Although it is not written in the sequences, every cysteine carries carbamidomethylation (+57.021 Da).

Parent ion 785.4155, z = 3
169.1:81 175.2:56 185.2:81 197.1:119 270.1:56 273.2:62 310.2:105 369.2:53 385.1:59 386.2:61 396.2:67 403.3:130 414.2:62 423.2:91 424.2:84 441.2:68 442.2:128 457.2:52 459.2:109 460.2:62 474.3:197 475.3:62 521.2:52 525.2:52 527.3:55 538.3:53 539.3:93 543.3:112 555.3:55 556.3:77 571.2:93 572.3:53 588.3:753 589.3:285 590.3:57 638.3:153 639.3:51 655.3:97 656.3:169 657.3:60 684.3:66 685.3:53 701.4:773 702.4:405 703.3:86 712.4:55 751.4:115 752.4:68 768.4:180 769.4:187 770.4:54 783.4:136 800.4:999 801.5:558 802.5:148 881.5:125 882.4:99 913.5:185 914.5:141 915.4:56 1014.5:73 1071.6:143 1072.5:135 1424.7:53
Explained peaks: 175.2 [y1 +R], 403.3 [y3 +NN], 474.3 [y4 +A], 588.3 [y5 +N], 701.4 [y6 +L], 800.4 [y7 +V], 913.5 [y8 +I], 1014.5 [y9 +T], 1071.6 [y10 +G], 459.2 [b5], 556.3 [b6 +P], 655.3 [b7 +V], 768.4 [b8 +I], 881.5 [b9 +I], 386.2 [y3-NH3], 571.2 [y5-NH3], 684.3 [y6-NH3], 783.4 [y7-NH3], 169.1 [b2-H2O], 270.1 [b3-H2O], 442.2 [b5-NH3], 538.3 [b6-H2O], 539.3 [b6-NH3], 638.3 [b7-NH3], 751.4 [b8-NH3], 1424.7 [b15-NH3], 712.4 [b15-H2O^2], 475.3 [y4 13C], 589.3 [y5 13C], 639.3 [b7-NH3 13C], 702.4 [y6 13C], 752.4 [b8-NH3 13C], 801.5 [y7 13C]
Matches: {"VSTGNPVIIN[Deamidated]GTEGTIVLNANNR": "80%", "VSTGN[Deamidated]PVIINGTEGTIVLNANNR": "5%"}
The peaks do not settle the modification site.
Protein's organism: Trichodesmium erythraeum

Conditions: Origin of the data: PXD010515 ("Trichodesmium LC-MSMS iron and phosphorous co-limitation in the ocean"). Origin (species): Trichodesmium erythraeum IMS101. Recorded for this sample: strain: IMS101. enzyme=trypsin. Analysis was carried out on Orbitrap Fusion. Low-resolution MS/MS; allow 0.5 m/z on fragment masses.